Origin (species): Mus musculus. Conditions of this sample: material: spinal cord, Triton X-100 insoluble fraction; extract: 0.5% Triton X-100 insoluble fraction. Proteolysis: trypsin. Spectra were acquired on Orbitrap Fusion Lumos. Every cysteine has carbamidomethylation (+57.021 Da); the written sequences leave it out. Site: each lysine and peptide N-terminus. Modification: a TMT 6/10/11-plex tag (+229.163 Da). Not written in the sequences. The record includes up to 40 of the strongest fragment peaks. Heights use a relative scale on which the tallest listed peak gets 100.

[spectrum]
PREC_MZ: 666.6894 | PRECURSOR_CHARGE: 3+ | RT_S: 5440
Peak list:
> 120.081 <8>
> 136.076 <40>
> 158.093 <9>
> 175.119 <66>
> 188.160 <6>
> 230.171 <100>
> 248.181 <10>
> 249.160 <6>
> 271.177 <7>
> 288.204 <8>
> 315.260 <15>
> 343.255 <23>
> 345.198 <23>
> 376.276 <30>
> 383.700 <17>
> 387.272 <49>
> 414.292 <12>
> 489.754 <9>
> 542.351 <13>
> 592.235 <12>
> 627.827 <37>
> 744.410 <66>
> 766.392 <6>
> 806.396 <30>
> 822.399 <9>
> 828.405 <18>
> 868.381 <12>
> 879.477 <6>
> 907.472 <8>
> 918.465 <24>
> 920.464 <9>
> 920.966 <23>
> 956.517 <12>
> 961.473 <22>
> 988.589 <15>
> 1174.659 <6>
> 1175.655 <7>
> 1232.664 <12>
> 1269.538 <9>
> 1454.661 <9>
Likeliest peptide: IAQSDYIPTQQDVLR, carrying a sodium ion in place of a proton (+21.982 Da) at an undetermined site
Reliability: strong, 90%
Protein match: Guanine nucleotide-binding protein G(i) subunit alpha-2 (Gnai2, P08752)
Location: 163-177
Taxon: Mus musculus
Precursor neutral mass: 1997.046 Da
Ion assignments:
m/z 175.12: y1
m/z 288.20: y2
m/z 387.27: y3
m/z 956.52: y8
m/z 1232.66: y10
m/z 828.41: y14(2+)
m/z 343.26: b1
m/z 414.29: b2
m/z 542.35: b3
m/z 766.39: b5
m/z 158.09: y1-NH3
m/z 271.18: y2-NH3
m/z 315.26: a1
m/z 136.08: immonium Y
m/z 230.17: intact tag